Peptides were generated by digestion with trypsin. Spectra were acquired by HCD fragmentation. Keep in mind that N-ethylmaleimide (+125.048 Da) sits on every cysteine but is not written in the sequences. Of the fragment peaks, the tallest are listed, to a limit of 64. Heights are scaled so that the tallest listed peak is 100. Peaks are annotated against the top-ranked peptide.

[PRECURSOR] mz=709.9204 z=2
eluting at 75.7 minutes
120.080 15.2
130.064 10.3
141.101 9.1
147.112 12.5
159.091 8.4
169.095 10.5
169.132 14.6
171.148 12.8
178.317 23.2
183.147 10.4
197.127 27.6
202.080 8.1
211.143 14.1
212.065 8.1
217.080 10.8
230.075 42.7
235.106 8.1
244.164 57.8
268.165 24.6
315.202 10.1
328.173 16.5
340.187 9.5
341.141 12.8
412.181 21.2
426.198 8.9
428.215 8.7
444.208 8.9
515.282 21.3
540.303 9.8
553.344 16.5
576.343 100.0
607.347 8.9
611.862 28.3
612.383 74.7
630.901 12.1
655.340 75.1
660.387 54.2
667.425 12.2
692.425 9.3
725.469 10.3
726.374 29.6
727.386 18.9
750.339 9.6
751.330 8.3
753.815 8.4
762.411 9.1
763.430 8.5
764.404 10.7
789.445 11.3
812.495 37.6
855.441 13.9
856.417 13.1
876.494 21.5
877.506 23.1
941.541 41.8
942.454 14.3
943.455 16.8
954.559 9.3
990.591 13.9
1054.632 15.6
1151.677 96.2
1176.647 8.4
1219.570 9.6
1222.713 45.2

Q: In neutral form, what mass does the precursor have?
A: Multiplying (m/z − 1.00728) by 2 gives a neutral mass of 1417.826 Da.

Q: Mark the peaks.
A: 576.343 = y10^2, 1151.677 = y10, 612.383 = y5, 660.387 = y12^2, 1222.713 = y11, 941.541 = y8, 812.495 = y7, 611.862 = y11^2, 197.127 = b2, 268.165 = b3, 1054.632 = y9, 169.132 = a2, 211.143 = int PL, 789.445 = b8-H2O, 217.080 = int ES, 169.095 = int PA, 183.147 = int PL-CO, 725.469 = y6, 540.303 = int PLESI, 340.187 = int PLE, 141.101 = int PA-CO, 607.347 = b6

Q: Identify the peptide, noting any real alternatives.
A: VPAPLESIPVLQR
Confidence: 99%

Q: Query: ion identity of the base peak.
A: Peak m/z 576.343 -> y10^2: the last 10 residues (PLESIPVLQR), charge 2+.

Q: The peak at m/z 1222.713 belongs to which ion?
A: m/z 1222.713 is due to y11, that is, the last 11 residues (APLESIPVLQR), charge 1+.

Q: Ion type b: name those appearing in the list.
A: b2, b3 and b6.

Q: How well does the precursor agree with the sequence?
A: Calculated m/z 709.9219 implies an error of -2.2 ppm.